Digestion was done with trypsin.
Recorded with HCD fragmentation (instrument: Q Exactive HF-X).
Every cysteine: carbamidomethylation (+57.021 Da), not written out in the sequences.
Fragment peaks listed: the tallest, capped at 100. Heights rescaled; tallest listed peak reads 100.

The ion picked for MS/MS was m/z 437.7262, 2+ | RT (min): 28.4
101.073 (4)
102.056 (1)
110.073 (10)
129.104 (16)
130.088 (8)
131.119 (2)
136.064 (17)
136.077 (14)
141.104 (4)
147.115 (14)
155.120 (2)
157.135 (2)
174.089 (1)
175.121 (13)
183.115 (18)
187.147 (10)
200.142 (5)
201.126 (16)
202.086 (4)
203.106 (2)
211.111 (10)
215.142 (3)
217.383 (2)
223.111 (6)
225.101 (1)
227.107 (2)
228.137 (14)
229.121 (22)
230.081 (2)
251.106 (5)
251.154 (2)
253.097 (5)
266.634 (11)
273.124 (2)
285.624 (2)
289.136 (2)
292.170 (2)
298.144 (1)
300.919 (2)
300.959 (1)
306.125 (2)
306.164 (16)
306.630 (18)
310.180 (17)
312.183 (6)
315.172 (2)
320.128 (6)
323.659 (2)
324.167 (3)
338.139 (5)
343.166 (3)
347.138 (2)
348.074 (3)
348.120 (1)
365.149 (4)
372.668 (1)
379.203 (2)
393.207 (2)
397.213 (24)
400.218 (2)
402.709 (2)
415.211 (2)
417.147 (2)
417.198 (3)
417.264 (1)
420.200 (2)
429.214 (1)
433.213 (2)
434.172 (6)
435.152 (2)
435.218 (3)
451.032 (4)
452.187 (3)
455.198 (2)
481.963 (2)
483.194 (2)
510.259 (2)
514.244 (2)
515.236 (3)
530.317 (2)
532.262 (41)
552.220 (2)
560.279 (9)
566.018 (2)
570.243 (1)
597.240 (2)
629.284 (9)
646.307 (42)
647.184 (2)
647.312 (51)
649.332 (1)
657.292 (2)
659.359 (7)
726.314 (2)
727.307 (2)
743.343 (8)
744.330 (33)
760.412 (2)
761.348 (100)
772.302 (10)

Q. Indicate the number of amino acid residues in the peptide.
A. It has 7 residues.

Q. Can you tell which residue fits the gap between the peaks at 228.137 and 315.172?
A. Measured gap 87.035 versus residue mass 87.032: a match to serine (S).

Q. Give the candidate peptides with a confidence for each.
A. INSYSYK, 99%

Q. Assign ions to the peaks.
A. y1 at 147.115, y2 at 310.180, y3 at 397.213, y4 at 560.279, y5 at 647.312, b2 at 228.137, b3 at 315.172, y1-H2O at 129.104, y1-NH3 at 130.088, y2-H2O at 292.170, y3-H2O at 379.203, y6-H2O at 743.343, y6-NH3 at 744.330, y6-NH3++ at 372.668, b2-NH3 at 211.111, b3-NH3 at 298.144, a2 at 200.142, precursor-NH3++ at 429.214, internal NS-CO at 174.089, internal NS at 202.086, internal SY-CO at 223.111, internal SY at 251.106, internal SYS-H2O at 320.128, internal SYS at 338.139, internal NSY-H2O at 347.138, internal NSY at 365.149, internal NSYS at 452.187, imm Y at 136.077

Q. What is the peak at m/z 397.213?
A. The identity of the m/z 397.213 peak is y3: the last 3 residues (SYK), charge 1+.

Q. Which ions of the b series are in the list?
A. b2 and b3.

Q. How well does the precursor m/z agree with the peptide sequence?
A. The calculated m/z is 437.7189, so the error is +16.7 ppm.

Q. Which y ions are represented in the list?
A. y1, y2, y3, y4 and y5.